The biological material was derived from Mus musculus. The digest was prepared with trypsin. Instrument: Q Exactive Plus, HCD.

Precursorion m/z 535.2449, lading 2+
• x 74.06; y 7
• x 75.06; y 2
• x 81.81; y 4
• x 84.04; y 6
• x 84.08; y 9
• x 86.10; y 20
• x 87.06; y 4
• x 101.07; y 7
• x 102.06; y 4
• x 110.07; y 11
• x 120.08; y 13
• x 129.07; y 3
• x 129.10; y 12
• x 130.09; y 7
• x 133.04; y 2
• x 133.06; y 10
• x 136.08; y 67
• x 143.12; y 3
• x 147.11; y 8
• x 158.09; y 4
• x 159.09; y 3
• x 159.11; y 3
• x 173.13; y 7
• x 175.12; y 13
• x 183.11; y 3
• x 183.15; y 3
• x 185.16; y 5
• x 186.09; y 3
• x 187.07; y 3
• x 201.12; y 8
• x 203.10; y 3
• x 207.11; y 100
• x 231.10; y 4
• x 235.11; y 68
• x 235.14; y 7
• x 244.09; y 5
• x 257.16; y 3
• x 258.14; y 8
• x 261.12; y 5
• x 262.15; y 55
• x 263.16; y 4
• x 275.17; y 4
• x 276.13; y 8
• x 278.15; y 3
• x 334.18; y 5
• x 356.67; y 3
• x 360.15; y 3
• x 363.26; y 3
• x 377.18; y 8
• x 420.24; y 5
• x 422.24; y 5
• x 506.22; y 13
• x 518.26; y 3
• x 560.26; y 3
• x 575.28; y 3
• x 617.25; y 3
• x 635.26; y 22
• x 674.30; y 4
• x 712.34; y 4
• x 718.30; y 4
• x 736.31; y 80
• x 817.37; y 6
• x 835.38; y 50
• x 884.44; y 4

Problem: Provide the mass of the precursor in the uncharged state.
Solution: 1068.475 Da, the result of (m/z minus 1.00728) times 2.

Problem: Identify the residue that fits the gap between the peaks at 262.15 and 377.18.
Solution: Between the peaks lies a gap of 115.03, matching aspartate (D), for which the residue mass is 115.03.

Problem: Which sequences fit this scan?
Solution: AYVTEEDSR
Certainty: confident, 99%
Not ruled out: n/a

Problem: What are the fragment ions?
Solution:
* 74.06 = immonium T
* 84.04 = immonium E-H2O
* 102.06 = immonium E
* 136.08 = immonium Y
* 158.09 = y1-NH3
* 173.13 = int. VT-CO
* 175.12 = y1
* 183.11 = int. VT-H2O
* 201.12 = int. VT
* 203.10 = int. TE-CO
* 207.11 = a2
* 231.10 = int. TE
* 235.11 = b2
* 262.15 = y2
* 334.18 = b3
* 360.15 = y3-NH3
* 377.18 = y3
* 506.22 = y4
* 617.25 = y5-H2O
* 635.26 = y5
* 718.30 = y6-H2O
* 736.31 = y6
* 817.37 = y7-H2O
* 835.38 = y7

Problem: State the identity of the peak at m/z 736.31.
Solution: m/z 736.31 represents y6, namely the last 6 residues (TEEDSR), charge 1+.

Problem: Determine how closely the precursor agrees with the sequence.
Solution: Compared with the calculated m/z (535.2435), the error amounts to +2.7 ppm.